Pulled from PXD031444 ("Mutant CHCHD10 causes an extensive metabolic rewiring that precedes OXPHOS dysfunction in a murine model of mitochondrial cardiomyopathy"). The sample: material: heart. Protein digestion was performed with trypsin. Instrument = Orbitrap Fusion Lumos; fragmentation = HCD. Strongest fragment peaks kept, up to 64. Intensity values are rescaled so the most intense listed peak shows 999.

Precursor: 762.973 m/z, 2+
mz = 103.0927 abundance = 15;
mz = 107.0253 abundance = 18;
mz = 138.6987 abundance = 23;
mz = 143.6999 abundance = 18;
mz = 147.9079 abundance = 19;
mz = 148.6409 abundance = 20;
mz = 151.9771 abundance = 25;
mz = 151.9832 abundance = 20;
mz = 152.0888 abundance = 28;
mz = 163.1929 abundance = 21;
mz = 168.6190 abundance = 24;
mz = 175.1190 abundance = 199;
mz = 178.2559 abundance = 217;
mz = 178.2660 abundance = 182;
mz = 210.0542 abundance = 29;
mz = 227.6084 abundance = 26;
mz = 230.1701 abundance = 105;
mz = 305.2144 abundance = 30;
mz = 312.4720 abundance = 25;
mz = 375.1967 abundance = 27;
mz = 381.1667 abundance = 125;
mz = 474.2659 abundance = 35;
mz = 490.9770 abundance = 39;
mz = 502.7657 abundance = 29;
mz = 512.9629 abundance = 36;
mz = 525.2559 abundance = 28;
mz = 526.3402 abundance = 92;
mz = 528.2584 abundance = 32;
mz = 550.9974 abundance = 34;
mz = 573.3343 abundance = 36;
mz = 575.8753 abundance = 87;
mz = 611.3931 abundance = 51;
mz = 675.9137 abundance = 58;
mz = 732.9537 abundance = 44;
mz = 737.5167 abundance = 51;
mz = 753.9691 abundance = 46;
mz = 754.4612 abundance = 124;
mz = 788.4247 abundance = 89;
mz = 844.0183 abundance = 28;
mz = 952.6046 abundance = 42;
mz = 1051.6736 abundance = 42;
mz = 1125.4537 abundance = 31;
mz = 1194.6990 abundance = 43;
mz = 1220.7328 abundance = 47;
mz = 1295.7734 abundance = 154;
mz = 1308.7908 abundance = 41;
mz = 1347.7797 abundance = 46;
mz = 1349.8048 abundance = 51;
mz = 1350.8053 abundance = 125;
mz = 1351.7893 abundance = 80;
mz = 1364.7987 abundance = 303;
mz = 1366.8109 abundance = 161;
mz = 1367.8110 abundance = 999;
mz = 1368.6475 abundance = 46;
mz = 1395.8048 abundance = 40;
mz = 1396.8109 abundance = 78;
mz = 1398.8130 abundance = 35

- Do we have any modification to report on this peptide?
  Yes, it is modified: a TMTpro tag on the N-terminus and a TMTpro tag on K1.

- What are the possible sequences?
  [TMTpro]-K[TMTpro]SQVVAER (confident)

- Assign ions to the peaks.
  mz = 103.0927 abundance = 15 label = unknown;
mz = 107.0253 abundance = 18 label = unknown;
mz = 138.6987 abundance = 23 label = unknown;
mz = 143.6999 abundance = 18 label = unknown;
mz = 147.9079 abundance = 19 label = unknown;
mz = 148.6409 abundance = 20 label = unknown;
mz = 151.9771 abundance = 25 label = unknown;
mz = 151.9832 abundance = 20 label = unknown;
mz = 152.0888 abundance = 28 label = unknown;
mz = 163.1929 abundance = 21 label = unknown;
mz = 168.6190 abundance = 24 label = unknown;
mz = 175.1190 abundance = 199 label = y1;
mz = 178.2559 abundance = 217 label = unknown;
mz = 178.2660 abundance = 182 label = unknown;
mz = 210.0542 abundance = 29 label = unknown;
mz = 227.6084 abundance = 26 label = unknown;
mz = 230.1701 abundance = 105 label = unknown;
mz = 305.2144 abundance = 30 label = intact tag;
mz = 312.4720 abundance = 25 label = unknown;
mz = 375.1967 abundance = 27 label = y3;
mz = 381.1667 abundance = 125 label = unknown;
mz = 474.2659 abundance = 35 label = y4;
mz = 490.9770 abundance = 39 label = unknown;
mz = 502.7657 abundance = 29 label = unknown;
mz = 512.9629 abundance = 36 label = unknown;
mz = 525.2559 abundance = 28 label = unknown;
mz = 526.3402 abundance = 92 label = b4²⁺;
mz = 528.2584 abundance = 32 label = unknown;
mz = 550.9974 abundance = 34 label = unknown;
mz = 573.3343 abundance = 36 label = y5;
mz = 575.8753 abundance = 87 label = b5²⁺;
mz = 611.3931 abundance = 51 label = b6²⁺;
mz = 675.9137 abundance = 58 label = b7²⁺;
mz = 732.9537 abundance = 44 label = unknown;
mz = 737.5167 abundance = 51 label = b1;
mz = 753.9691 abundance = 46 label = p-H2O²⁺;
mz = 754.4612 abundance = 124 label = p-NH3²⁺;
mz = 788.4247 abundance = 89 label = y7;
mz = 844.0183 abundance = 28 label = unknown;
mz = 952.6046 abundance = 42 label = b3;
mz = 1051.6736 abundance = 42 label = b4;
mz = 1125.4537 abundance = 31 label = unknown;
mz = 1194.6990 abundance = 43 label = unknown;
mz = 1220.7328 abundance = 47 label = unknown;
mz = 1295.7734 abundance = 154 label = unknown;
mz = 1308.7908 abundance = 41 label = unknown;
mz = 1347.7797 abundance = 46 label = unknown;
mz = 1349.8048 abundance = 51 label = unknown;
mz = 1350.8053 abundance = 125 label = unknown;
mz = 1351.7893 abundance = 80 label = unknown;
mz = 1364.7987 abundance = 303 label = unknown;
mz = 1366.8109 abundance = 161 label = unknown;
mz = 1367.8110 abundance = 999 label = unknown;
mz = 1368.6475 abundance = 46 label = unknown;
mz = 1395.8048 abundance = 40 label = unknown;
mz = 1396.8109 abundance = 78 label = unknown;
mz = 1398.8130 abundance = 35 label = unknown